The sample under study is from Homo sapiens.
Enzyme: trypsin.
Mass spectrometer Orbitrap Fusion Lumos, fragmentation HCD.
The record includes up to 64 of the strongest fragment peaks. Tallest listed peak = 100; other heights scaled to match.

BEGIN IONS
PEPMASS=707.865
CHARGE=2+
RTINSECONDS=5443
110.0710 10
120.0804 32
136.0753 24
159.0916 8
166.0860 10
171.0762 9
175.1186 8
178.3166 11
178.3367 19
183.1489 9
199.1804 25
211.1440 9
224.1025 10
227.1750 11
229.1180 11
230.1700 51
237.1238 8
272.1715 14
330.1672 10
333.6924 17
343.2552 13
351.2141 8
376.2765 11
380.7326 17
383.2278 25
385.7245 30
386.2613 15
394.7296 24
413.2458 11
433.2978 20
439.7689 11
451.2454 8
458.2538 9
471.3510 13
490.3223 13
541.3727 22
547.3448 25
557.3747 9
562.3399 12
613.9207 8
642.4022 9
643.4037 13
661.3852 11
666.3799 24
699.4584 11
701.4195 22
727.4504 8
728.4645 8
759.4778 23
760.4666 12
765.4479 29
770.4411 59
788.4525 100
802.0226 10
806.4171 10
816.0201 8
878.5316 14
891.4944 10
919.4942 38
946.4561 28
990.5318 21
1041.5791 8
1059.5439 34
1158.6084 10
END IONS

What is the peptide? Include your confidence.
[+229.1629]-IFGPGSMASTAF (prob. 99%)

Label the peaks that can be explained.
F immonium 120.0804
y1 166.0860
whole tag 230.1700
y2 237.1238
b1 343.2552
b2 490.3223
b3 547.3448
b5 701.4195
b6-H2O 770.4411
b6 788.4525
a7 891.4944
b7 919.4942
b8 990.5318
b9-H2O 1059.5439

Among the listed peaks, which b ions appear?
b1, b2, b3, b5, b6, b7 and b8.

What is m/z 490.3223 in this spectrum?
The annotation at m/z 490.3223 is b2, which stands for the first 2 residues (IF), charge 1+.